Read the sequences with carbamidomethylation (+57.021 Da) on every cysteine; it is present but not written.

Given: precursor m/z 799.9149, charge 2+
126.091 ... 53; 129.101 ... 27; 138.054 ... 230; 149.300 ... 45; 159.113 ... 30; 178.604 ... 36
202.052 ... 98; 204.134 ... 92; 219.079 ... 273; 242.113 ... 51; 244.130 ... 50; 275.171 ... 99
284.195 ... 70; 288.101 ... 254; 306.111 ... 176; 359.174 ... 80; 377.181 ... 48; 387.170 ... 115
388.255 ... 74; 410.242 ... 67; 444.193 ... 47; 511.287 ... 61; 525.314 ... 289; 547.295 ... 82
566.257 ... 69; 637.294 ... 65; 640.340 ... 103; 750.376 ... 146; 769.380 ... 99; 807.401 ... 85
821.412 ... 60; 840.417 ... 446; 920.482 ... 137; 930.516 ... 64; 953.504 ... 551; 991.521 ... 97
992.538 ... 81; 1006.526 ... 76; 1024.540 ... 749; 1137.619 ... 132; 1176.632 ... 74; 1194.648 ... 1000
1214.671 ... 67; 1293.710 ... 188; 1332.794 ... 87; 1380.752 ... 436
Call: AM(ox)SVGLALAEDHLAGK
Confidence: 99%
Molecular formula: C68H115N19O23S; Theoretical neutral mass: 1597.8134 Da; Backbone bonds with an ion: 13 of 15; Source protein: Transketolase (tkt, P66962); Protein positions: 122-137; Species: Staphylococcus aureus; Observed mass: 1597.815 Da; Order taken from the database: A1-M2, G15-K16
Peaks accounted for: y1-H2O = 129.101, y2 = 204.134, b2 = 219.079, b3-CH4SO = 242.113, SVG internal = 244.130, y3 = 275.171, b3-H2O = 288.101, b3 = 306.111, b4-H2O = 387.170, y4 = 388.255, b5-H2O = 444.193, b6-CH4SO = 511.287, y5 = 525.314, y6 = 640.340, y7 = 769.380, y8 = 840.417, y9 = 953.504, y10-H2O = 1006.526, y10 = 1024.540, y11 = 1137.619, y12-H2O = 1176.632, y12 = 1194.648, y13 = 1293.710, y14 = 1380.752

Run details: Origin (species): Staphylococcus aureus. The digestion used trypsin. Spectra from Orbitrap Fusion Lumos.